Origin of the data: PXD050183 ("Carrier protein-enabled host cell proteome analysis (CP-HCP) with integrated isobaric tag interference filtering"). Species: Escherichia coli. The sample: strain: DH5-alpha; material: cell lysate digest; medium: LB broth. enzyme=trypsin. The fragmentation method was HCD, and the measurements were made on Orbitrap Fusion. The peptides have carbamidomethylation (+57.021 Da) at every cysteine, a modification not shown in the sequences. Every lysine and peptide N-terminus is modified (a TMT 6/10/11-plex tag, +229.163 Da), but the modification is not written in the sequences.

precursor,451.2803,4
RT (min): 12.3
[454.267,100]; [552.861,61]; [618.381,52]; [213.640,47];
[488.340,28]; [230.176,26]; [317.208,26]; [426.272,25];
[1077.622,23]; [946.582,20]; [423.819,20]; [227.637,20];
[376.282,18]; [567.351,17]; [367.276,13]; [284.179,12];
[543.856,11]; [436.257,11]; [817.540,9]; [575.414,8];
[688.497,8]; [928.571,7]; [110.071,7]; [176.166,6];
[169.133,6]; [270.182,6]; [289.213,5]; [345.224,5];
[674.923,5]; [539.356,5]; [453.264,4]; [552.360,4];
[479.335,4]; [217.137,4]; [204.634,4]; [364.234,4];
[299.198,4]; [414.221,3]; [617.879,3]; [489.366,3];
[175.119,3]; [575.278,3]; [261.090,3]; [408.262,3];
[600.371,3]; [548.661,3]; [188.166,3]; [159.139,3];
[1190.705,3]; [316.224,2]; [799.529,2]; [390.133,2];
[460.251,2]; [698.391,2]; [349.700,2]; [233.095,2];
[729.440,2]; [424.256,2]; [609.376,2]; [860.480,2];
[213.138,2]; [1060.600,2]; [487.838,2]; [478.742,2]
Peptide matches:
- SHLMEELKK [firm]
Chemical formula: C72[13C]12H143N16[15N]3O21S | Mass error: +10.0 ppm | Share of listed intensity explained: 64% | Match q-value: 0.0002 | Protein match: Signal recognition particle receptor FtsY (ftsY, P10121) | Protein's organism: Escherichia coli | Observed mass: 1801.092 Da | Residues the ladder does not order: none
Assigned peaks:
* 110.071 = H immonium
* 227.637 = b2^2
* 284.179 = b3^2
* 289.213 = a1
* 317.208 = b1
* 349.700 = b4^2
* 367.276 = y2^2
* 376.282 = y1
* 414.221 = b5^2
* 423.819 = y3^2
* 426.272 = a2
* 436.257 = b2-H2O
* 454.267 = b2
* 478.742 = b6^2
* 479.335 = y4-H2O^2
* 488.340 = y4^2
* 539.356 = a3
* 543.856 = y5-H2O^2
* 552.861 = y5^2
* 567.351 = b3
* 609.376 = y6-H2O^2
* 618.381 = y6^2
* 674.923 = y7^2
* 698.391 = b4
* 729.440 = int EELK